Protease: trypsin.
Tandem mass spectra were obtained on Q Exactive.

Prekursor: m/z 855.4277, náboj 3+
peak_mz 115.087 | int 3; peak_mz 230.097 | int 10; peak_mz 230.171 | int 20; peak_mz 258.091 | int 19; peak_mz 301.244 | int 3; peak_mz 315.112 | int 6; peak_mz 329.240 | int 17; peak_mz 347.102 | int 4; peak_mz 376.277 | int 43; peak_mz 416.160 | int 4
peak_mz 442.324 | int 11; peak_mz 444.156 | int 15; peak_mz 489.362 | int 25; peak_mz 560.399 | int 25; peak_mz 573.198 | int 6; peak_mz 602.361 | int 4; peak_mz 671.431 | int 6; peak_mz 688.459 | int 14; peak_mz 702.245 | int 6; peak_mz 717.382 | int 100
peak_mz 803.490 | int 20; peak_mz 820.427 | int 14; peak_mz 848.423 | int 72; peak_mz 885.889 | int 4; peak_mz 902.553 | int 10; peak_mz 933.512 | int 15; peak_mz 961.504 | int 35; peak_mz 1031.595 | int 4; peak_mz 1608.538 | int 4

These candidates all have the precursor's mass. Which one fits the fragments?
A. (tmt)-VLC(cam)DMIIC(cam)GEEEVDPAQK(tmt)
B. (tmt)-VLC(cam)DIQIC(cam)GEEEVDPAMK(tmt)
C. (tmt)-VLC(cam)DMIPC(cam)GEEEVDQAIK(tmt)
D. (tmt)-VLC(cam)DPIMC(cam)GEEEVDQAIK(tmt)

(tmt)-VLC(cam)DMIPC(cam)GEEEVDQAIK(tmt), labeled C. A count of matched b and y ions gives 7 for A, 5 for B, 13 for C and 11 for D.

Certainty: 0.99
Fragment matches: 717.382 -> b4; 848.423 -> b5; 376.277 -> y1; 961.504 -> b6; 560.399 -> y3; 489.362 -> y2; 230.171 -> cleaved tag; 803.490 -> y5; 258.091 -> PC(cam) internal; 329.240 -> b1; 444.156 -> PC(cam)GE internal; 933.512 -> a6; 688.459 -> y4; 820.427 -> a5; 442.324 -> b2; 230.097 -> PC(cam)-CO internal; 902.553 -> y6; 573.198 -> PC(cam)GEE internal; 671.431 -> y4-NH3; 702.245 -> PC(cam)GEEE internal; 315.112 -> PC(cam)G internal; 602.361 -> b3; 1031.595 -> y7; 347.102 -> C(cam)GE internal; 301.244 -> a1